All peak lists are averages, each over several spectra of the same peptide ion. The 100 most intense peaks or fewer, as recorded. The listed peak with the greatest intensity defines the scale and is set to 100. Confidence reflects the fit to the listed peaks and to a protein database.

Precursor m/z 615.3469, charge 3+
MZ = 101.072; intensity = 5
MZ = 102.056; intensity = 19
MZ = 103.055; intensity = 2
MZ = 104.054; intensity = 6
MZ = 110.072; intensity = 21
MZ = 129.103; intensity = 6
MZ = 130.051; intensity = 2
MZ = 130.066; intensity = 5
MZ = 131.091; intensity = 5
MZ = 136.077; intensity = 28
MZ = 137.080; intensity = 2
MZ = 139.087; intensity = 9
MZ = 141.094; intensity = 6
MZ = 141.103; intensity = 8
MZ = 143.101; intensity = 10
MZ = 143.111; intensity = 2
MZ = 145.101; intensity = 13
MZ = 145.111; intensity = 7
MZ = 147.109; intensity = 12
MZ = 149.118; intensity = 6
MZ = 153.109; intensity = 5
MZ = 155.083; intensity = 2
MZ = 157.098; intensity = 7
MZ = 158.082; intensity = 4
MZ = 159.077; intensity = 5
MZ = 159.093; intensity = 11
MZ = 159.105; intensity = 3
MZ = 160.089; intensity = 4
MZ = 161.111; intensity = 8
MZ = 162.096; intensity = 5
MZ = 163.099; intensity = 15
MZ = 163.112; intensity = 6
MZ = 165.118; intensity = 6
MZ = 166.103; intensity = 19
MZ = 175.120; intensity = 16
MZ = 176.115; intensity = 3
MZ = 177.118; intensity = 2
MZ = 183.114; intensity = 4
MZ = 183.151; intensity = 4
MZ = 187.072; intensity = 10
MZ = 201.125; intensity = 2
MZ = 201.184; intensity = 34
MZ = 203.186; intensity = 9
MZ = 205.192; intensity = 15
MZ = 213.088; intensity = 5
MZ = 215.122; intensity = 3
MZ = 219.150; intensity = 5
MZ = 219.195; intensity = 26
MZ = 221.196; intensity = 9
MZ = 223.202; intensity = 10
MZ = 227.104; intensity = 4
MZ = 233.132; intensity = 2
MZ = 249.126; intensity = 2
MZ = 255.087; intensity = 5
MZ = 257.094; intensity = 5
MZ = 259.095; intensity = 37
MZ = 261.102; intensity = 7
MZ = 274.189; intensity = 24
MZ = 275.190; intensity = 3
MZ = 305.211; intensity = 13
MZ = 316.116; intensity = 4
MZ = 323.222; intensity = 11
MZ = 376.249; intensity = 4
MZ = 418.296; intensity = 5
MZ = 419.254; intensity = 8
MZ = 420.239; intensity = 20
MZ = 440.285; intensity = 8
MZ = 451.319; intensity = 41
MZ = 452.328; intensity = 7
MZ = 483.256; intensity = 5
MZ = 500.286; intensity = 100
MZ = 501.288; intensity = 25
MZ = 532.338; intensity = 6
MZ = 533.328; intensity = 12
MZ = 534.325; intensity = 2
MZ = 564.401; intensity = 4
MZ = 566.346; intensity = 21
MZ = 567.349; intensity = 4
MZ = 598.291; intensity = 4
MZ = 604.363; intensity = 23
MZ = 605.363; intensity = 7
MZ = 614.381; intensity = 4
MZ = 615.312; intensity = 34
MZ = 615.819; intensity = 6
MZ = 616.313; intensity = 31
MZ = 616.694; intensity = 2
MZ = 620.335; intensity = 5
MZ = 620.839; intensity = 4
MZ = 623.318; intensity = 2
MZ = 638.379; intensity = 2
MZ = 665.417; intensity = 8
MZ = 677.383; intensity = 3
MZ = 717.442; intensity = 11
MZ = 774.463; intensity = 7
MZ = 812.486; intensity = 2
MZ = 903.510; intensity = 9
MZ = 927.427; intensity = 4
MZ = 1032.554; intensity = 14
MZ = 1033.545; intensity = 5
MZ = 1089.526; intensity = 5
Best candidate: [iTRAQ8plex]-DIALGEEFVN[Deamidated]K[iTRAQ8plex]
Confidence: 99%
Molecular formula: C69[13C]14H134N18[15N]2O26
Theoretical neutral mass: 1843.0189 Da
Explained intensity: 22%
Backbone bonds with an ion: 10 of 10
Protein's organism: Escherichia coli
Order not fixed by the main ion series: none
Explained peaks: 451.319: y1, 566.346: y2, 665.417: y3, 812.486: y4, 420.239: b1, 533.328: b2, 604.363: b3, 717.442: b4, 774.463: b5, 903.510: b6, 1032.554: b7, 102.056: E immonium, 305.211: intact tag, 452.328: y1 13C, 534.325: b2 13C, 567.349: y2 13C, 605.363: b3 13C, 1033.545: b7 13C

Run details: Origin (species): Escherichia coli. Acquired with HCD fragmentation.